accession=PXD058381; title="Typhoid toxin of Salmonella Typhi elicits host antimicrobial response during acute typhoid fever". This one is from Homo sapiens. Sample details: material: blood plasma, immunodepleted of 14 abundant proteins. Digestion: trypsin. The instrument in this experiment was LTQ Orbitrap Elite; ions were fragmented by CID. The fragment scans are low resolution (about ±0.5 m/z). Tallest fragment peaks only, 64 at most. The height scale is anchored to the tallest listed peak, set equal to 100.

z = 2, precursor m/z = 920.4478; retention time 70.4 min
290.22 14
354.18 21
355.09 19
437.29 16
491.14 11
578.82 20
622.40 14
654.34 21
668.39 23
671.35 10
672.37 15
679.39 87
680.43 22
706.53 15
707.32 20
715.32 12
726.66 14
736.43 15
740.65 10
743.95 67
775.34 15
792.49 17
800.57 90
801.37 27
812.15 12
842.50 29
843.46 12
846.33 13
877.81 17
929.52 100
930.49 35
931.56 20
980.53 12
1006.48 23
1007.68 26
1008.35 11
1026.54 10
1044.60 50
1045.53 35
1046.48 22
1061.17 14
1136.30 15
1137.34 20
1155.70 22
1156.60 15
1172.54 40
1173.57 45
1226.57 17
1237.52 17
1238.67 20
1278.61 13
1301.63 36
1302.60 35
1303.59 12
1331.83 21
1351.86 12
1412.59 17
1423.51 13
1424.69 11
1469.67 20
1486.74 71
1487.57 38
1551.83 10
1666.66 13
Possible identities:
1. (+27.99)-IVLGQEQDSYGGKFDR: good, 85%
Mods: formylation on the N-terminus; Molecular formula: C80H122N22O28; Monoisotopic mass: 1838.8799 Da; Precursor error: +0.6 ppm; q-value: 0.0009; Organism: Homo sapiens; Observed mass: 1838.881 Da
Peak annotations:
y2: 290.22
y3: 437.29
y5: 622.40
y6: 679.39
y7: 842.50
y8: 929.52
y9: 1044.60
y10: 1172.54
y11: 1301.63
y12^2+: 715.32
y13: 1486.74
y13^2+: 743.95
y14^2+: 800.57
b3: 354.18
b6: 668.39
y9-H2O: 1026.54
y12-H2O^2+: 706.53
y13-NH3: 1469.67
b9-H2O: 980.53
y6 iso1: 680.43
y7 iso1: 843.46
y8 iso1: 930.49
y9 iso1: 1045.53
y11 iso1: 1302.60
y13 iso1: 1487.57